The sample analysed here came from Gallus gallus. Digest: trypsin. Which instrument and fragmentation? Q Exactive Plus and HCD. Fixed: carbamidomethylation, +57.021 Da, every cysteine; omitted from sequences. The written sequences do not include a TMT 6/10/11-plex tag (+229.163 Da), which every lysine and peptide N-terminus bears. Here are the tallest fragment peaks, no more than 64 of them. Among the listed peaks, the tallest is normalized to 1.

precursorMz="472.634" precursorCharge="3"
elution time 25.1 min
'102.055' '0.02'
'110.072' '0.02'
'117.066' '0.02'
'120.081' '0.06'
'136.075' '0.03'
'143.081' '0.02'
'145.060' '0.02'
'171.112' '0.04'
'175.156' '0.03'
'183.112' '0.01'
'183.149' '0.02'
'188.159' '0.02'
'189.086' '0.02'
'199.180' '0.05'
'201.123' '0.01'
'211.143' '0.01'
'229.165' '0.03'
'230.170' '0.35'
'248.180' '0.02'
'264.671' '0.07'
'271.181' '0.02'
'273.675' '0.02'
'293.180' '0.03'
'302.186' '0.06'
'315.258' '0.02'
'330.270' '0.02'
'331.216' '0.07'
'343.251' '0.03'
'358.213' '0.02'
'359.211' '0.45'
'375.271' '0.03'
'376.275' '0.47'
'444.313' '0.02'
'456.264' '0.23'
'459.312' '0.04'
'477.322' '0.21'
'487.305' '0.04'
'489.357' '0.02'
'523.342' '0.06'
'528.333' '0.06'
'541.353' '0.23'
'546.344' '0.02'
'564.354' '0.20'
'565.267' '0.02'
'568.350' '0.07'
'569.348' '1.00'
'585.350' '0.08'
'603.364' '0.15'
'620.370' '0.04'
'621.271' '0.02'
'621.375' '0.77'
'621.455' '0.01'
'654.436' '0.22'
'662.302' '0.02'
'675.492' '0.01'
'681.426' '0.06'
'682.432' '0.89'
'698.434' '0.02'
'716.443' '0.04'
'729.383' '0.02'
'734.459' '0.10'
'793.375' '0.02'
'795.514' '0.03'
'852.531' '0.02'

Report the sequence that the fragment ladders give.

Precursor (3+) at m/z 472.634: neutral mass 1414.880 Da.

y series (read from the C-terminus; start 19.018, water plus a proton):
y1 376.275: +357.257 = K(+229.16)
y2 477.322: +101.047 = T
y3 564.354: +87.032 = S
y4 621.375: +57.021 = G
y5 734.459: +113.084 = L/I
The whole peptide (MH+) lies 681.43 above the last y ion, matching a stretch that the mass alone does not identify

b-ion ladder, read starting at the N-terminus, from a single proton (1.007):
b1 359.211: +358.204 = E with the terminal +229.16
b2 456.264: +97.053 = P
b3 569.348: +113.084 = L/I
b4 682.432: +113.084 = L/I
b5 795.514: +113.082 = L/I
b6 852.531: +57.017 = G
The last b ion falls 545.35 short of MH+ minus water, which corresponds to a stretch that the mass alone does not identify

For the matched peptide, EPLLIGSTK, the calculated mass is 1414.880 Da. The ladders do not distinguish L from I.

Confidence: almost certain, 99%
What each peak is: b3 at 569.348, b4 at 682.432, y4 at 621.375, y1 at 376.275, b1 at 359.211, whole tag at 230.170, a3 at 541.353, b2 at 456.264, a4 at 654.436, y2 at 477.322, y3 at 564.354, y4-H2O at 603.364, y5 at 734.459, a1 at 331.216, y4-H2O++ at 302.186, internal-IG at 171.112, y2-H2O at 459.312, y5-H2O at 716.443, b5 at 795.514, y3-H2O++ at 273.675, internal-GS at 145.060, b6 at 852.531, internal-ST at 189.086, y3-H2O at 546.344, internal-GS-CO at 117.066, immonium E at 102.055, internal-PL-CO at 183.149, internal-PL at 211.143